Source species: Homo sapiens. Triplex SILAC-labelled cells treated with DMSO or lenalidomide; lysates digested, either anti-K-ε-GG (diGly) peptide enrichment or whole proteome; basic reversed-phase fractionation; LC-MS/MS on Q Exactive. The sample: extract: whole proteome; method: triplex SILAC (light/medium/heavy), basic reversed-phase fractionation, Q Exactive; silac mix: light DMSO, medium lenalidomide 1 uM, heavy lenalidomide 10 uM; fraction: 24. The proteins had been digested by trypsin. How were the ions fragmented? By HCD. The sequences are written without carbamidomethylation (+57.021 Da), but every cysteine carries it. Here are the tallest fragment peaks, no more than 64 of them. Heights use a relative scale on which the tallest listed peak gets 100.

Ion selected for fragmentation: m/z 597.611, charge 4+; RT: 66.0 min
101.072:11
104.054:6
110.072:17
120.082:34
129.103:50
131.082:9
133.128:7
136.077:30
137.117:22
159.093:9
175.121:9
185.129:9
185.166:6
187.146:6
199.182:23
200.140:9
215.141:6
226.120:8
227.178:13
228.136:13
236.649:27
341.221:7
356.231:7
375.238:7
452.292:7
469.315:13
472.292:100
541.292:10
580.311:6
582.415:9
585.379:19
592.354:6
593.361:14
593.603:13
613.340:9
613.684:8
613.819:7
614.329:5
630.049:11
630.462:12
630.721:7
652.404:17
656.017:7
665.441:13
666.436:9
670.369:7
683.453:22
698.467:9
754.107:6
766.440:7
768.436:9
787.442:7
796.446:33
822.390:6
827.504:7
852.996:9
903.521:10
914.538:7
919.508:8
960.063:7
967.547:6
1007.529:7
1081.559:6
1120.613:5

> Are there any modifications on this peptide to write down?
Negative.

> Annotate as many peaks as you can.
175.121 -> y1+ +R, 375.238 -> y3+ +TV, 472.292 -> y4+ +P, 236.649 -> y4++, 585.379 -> y5+ +L, 698.467 -> y6+ +L, 827.504 -> y7+ +E, 914.538 -> y8+ +S, 796.446 -> y14++, 852.996 -> y15++ +I, 903.521 -> y16++ +T, 960.063 -> y17++ +L, 356.231 -> b3+ +KNI, 469.315 -> b4+ +L, 683.453 -> b6+ +LT, 228.136 -> y4-NH3++, 341.221 -> y6-NH3++, 787.442 -> y14-H2O++, 226.120 -> b2-NH3+, 452.292 -> b4-NH3+, 665.441 -> b6-H2O+, 666.436 -> b6-NH3+, 593.361 -> precursor-NH3++++, 187.146 -> int. LT-CO, 199.182 -> int. IL-CO, 215.141 -> int. LT, 227.178 -> int. IL, 136.077 -> imm Y

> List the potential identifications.
KNILLTIGSYKNKSELLPTVR - secure

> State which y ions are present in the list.
y1, y3, y4, y5, y6, y7, y8, y14, y15, y16 and y17.

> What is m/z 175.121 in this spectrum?
The peak at m/z 175.121 is y1+: the last residue (R), charge 1+.

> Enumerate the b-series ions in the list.
b3, b4 and b6.

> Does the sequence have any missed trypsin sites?
The missed-cleavage count is 3, with no cut after K1, K11 and K13.